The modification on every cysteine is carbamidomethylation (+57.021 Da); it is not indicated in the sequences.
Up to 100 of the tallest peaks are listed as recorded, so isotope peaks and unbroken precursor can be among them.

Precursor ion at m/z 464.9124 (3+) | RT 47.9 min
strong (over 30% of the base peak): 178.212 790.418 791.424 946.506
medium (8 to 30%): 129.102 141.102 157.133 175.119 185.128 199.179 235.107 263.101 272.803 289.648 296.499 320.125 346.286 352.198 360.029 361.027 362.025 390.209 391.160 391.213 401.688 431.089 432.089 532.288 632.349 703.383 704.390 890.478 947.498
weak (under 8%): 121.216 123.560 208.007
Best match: LADFGVSAK(gg)NTR [99%]
Modifications: a diglycine remnant of ubiquitin on K9
Molecular formula: C59H97N19O20
Theoretical neutral mass: 1391.7157 Da
Precursor error: -0.3 ppm
Share of listed intensity explained: 54%
Source protein: STE20-like serine/threonine-protein kinase (SLK, Q9H2G2)
Location: 171-182
Observed mass: 1391.715 Da
Fragment annotation:
790.418: y6
791.424: y6 isotope
946.506: y8
703.383: y5
157.133: a2
320.125: DFG internal
235.107: DF-CO internal
185.128: b2
390.209: y3
632.349: y4
391.160: ADFG internal
704.390: y5 isotope
263.101: DF internal
175.119: y1
352.198: y5++

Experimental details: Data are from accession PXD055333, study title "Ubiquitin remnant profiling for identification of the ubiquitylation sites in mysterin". organism=Homo sapiens. Conditions of this sample: strain: HEK293T; material: cells; extract: K-ε-GG ubiquitin remnant peptide enrichment. The protein sample was treated with trypsin for digestion. Fragmentation: HCD; instrument: Orbitrap Fusion Lumos.